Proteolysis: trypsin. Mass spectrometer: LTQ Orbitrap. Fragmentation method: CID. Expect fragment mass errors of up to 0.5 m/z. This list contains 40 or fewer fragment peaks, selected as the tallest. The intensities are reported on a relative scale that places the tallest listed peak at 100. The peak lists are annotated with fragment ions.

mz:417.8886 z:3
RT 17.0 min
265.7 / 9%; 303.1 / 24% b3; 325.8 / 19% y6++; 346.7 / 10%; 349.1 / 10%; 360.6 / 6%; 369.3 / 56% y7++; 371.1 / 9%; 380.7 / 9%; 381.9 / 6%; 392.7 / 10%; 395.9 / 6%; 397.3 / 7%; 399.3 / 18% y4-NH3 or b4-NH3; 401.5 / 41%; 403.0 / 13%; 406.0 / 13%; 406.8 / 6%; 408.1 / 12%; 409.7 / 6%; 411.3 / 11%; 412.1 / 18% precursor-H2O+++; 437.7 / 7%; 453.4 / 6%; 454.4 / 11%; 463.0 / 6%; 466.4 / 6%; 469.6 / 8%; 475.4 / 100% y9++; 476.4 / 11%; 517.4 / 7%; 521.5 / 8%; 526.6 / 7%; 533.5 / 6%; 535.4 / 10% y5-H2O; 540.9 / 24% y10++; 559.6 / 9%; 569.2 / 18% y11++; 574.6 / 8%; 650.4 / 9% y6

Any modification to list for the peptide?
No, there is none to report.

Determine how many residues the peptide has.
Number of residues: 12.

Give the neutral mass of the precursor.
1250.644 Da, the result of (m/z minus 1.00728) times 3.

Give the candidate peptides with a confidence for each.
NGMIVSPHPTAK
ID confidence: 99%

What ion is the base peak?
The peak at m/z 475.4 is the ion y9++, which here means the last 9 residues (IVSPHPTAK), charge 2+.

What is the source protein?
Aldehyde-alcohol dehydrogenase (adhE, A0A136WFY6, Anaerotignum neopropionicum), residues 148 to 159.